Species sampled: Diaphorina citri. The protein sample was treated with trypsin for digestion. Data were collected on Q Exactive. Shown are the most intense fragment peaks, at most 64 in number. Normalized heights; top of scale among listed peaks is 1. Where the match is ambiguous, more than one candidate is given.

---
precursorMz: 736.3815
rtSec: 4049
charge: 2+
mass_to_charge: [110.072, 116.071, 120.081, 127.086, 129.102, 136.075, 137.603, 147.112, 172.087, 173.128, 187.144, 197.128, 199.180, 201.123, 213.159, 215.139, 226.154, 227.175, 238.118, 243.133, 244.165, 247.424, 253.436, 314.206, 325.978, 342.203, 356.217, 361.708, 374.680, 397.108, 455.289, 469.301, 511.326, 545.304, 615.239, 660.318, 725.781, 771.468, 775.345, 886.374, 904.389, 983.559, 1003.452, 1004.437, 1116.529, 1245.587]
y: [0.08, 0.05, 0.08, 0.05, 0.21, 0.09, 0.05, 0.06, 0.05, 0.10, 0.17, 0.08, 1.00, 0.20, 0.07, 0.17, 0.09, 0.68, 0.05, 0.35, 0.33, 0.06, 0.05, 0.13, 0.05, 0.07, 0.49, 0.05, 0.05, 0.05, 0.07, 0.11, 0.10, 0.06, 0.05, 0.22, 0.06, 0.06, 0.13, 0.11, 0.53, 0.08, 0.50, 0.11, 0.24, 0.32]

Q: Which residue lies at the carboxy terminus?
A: Residue: lysine (K).

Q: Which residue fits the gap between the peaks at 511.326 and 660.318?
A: Gap of 148.992 observed, consistent with residue mass 148.997 for cysteine (C) with methylthio (MMTS) blocking.

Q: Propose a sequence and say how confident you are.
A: LLELVEDC[Methylthio]GPLPK
Est. probability: 99%

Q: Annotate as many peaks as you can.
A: [(129.102, "y1-H2O+"), (147.112, "y1+"), (199.180, "a2+"), (213.159, "internal-LV"), (215.139, "internal-LE-CO"), (226.154, "y2-H2O+"), (227.175, "b2+"), (243.133, "internal-LE"), (244.165, "y2+"), (342.203, "internal-ELV"), (356.217, "b3+"), (469.301, "b4+"), (511.326, "y5+"), (660.318, "y6+"), (775.345, "y7+"), (886.374, "y8-H2O+"), (904.389, "y8+"), (1003.452, "y9+"), (1116.529, "y10+"), (1245.587, "y11+")]

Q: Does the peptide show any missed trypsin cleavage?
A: The peptide contains none.

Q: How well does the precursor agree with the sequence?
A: m/z calculated: 736.3804. Resulting error: +1.5 ppm.